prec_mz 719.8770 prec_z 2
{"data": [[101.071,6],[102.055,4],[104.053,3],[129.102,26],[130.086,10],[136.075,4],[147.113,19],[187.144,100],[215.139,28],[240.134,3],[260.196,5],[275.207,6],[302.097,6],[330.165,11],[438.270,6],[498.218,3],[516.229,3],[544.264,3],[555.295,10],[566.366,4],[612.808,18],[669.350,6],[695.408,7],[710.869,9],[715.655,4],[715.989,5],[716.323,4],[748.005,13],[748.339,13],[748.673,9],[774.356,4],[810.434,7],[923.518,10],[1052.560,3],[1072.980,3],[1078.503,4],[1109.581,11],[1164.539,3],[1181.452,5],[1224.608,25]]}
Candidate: TLDGELDEKYKK
Est. probability: 99%
Mods: none; Calculated monoisotopic mass: 1437.7351 Da; Error: +3.0 ppm; Explained intensity: 80%; Protein match: Laminin subunit beta-1 (LAMB1, P07942); Neutral mass: 1437.739 Da
Assignments: 147.113: y1, 275.207: y2, 438.270: y3, 566.366: y4, 695.408: y5, 810.434: y6, 923.518: y7, 1052.560: y8, 1109.581: y9, 555.295: y9 2+, 1224.608: y10, 612.808: y10 2+, 669.350: y11 2+, 215.139: b2, 330.165: b3, 516.229: b5, 1164.539: b10, 129.102: y1-H2O, 130.086: y1-NH3, 498.218: b5-H2O, 187.144: a2, 710.869: precursor-H2O 2+, 302.097: int DGE, 102.055: imm. E, 136.075: imm. Y

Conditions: The origin of the sample is Homo sapiens. Sample details: method: strong cation exchange fractionation; extract: strong cation exchange peptide fraction; fraction: SCX fraction 4. The protease here was trypsin. Peptides were fragmented with HCD.